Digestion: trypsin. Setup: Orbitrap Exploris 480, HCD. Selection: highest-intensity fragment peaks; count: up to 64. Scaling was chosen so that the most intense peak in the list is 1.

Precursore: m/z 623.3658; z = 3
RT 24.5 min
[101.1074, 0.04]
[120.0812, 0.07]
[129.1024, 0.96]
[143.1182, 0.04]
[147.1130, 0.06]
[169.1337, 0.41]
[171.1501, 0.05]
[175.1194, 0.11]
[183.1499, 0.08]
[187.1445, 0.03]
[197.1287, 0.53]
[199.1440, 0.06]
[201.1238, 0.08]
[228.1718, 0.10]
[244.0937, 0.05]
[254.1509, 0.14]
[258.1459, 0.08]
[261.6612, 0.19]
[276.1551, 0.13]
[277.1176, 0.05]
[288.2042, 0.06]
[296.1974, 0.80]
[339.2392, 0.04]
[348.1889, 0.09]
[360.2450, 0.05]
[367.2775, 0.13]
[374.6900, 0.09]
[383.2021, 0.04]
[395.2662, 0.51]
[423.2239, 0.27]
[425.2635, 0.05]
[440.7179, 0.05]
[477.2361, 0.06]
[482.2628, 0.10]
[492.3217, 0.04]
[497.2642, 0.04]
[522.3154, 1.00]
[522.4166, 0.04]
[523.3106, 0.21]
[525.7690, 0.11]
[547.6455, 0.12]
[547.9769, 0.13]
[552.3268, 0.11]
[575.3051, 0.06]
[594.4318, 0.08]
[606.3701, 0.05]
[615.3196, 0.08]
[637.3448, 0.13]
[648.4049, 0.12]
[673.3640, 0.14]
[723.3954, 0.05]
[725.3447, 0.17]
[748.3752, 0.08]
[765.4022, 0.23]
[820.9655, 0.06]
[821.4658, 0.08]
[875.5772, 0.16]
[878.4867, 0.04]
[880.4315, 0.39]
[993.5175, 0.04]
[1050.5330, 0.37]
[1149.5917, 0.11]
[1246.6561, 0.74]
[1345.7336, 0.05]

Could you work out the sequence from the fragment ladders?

For the precursor at m/z 623.3658 in charge state 3+, the neutral mass is 1867.076 Da.

y series (read from the C-terminus; start 19.018, water plus a proton):
y1 175.1194: +156.1016 = R
y2 288.2042: +113.0848 = L/I
y3 425.2635: +137.0593 = H
y4 522.3154: +97.0519 = P
y5 637.3448: +115.0294 = D
y6 765.4022: +128.0574 = Q
y7 880.4315: +115.0293 = D
y8 993.5175: +113.0860 = L/I
y9 1050.5330: +57.0155 = G
y10 1149.5917: +99.0587 = V
y11 1246.6561: +97.0644 = P
y12 1345.7336: +99.0775 = V
Remaining mass between the last y ion and MH+: 522.35 = an unresolved gap

b ladder, starting at 1.007 for a proton, read from the N-terminus:
b2 228.1718: +227.1645 = a gap that could be K + V
b? 875.5772: +647.4054 = an unresolved gap

Joining the ladders at b 228.1718 and y 1345.7336: 295.18 = an unresolved gap

From these steps alone: [227.1645 Da][295.18 Da]VPVGLDQDPHLR. Read L as L or I.

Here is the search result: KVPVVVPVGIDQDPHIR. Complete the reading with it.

KV accounts for the 227.1645 gap (calc. 227.163).
PVV accounts for the 295.18 gap (calc. 295.190).
Peptide mass: 1867.068 Da (calculated).

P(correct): 99%
Ions assigned: a1 101.1074, int(VP-CO) 169.1337, int(VV-CO) 171.1501, y1 175.1194, int(VP) 197.1287, int(VV) 199.1440, b2 228.1718, int(DQ) 244.0937, int(PVG) 254.1509, y4(2+) 261.6612, y2 288.2042, int(VPV) 296.1974, b7(2+) 360.2450, y6-NH3(2+) 374.6900, y6(2+) 383.2021, int(VPVV) 395.2662, y3 425.2635, y7(2+) 440.7179, int(PVGID) 482.2628, int(PVVVP) 492.3217, y8(2+) 497.2642, y4 522.3154, y9(2+) 525.7690, y15(3+) 547.6455, y15(3+) M+1 547.9769, y10(2+) 575.3051, y11-NH3(2+) 615.3196, y5 637.3448, y12(2+) 673.3640, y6-NH3 748.3752, y6 765.4022, y15(2+) 820.9655, y15(2+) M+1 821.4658, b9 875.5772, y7 880.4315, y8 993.5175, y9 1050.5330, y10 1149.5917, y11 1246.6561, y12 1345.7336